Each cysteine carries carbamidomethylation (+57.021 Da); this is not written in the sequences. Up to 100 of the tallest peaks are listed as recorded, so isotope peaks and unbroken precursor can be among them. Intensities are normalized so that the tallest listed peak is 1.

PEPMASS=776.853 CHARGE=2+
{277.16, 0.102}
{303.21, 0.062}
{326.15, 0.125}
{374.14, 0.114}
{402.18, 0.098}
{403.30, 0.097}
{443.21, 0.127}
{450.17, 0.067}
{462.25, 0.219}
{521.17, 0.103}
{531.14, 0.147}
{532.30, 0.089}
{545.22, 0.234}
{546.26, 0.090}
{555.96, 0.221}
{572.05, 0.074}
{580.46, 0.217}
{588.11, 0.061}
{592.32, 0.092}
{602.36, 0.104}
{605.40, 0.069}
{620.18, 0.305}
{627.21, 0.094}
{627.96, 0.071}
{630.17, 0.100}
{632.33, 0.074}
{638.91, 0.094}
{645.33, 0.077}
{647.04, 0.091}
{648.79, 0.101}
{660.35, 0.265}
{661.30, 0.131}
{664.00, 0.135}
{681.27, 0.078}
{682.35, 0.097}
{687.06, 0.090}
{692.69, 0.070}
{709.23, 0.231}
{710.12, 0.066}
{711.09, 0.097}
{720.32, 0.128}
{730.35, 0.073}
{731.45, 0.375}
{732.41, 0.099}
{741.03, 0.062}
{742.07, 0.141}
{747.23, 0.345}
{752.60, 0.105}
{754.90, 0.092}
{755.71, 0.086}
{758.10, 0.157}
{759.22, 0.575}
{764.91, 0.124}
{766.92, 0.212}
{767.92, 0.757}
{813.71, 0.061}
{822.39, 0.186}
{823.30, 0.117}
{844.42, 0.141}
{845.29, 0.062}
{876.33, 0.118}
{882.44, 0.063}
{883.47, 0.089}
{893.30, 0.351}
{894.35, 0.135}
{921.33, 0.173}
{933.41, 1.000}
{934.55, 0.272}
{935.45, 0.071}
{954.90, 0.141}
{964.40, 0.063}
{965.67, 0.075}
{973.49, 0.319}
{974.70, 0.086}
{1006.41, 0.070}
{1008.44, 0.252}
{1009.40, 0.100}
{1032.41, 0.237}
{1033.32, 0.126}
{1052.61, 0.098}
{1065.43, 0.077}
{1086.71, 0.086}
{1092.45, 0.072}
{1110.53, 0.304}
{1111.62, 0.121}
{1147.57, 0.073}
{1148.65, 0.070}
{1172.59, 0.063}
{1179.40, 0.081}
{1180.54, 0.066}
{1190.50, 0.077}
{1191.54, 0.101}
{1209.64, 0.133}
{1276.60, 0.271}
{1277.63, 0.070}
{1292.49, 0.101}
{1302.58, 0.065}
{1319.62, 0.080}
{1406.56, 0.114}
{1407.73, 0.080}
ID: FEEDVGEDGIVESK, 0.99
Mods: none | Formula: C66H101N15O28 | Calculated monoisotopic mass: 1551.6940 Da | Cleavages seen: 11 of 13 | From protein: Translation initiation factor IF-3 (KP509_07G007000, A0A8T2UDW1) | Protein's organism: Ceratopteris richardii | Neutral mass: 1551.691 Da
Explained peaks:
b2: 277.16
y7²⁺: 374.14
y4: 462.25
b4: 521.17
a5: 592.32
b5: 620.18
y6: 632.33
y12²⁺: 638.91
y7-NH3: 730.35
y7: 747.23
precursor-H2O²⁺: 767.92
y8: 876.33
a8: 893.30
b8: 921.33
y9: 933.41
y9 isotope: 934.55
y10: 1032.41
y10 isotope: 1033.32
y11: 1147.57
b11-H2O: 1172.59
b11: 1190.50
y12: 1276.60
y12 isotope: 1277.63
b12: 1319.62
b13: 1406.56
b13 isotope: 1407.73

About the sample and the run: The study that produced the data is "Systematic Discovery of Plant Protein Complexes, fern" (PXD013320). The specimen is from Ceratopteris richardii. Sample details: run type: fraction series; material: frond extract; extract: native extract, size exclusion chromatography. Digestion was done with trypsin. The data come from Orbitrap Fusion. Fragment masses are of low resolution, good to about 0.5 m/z.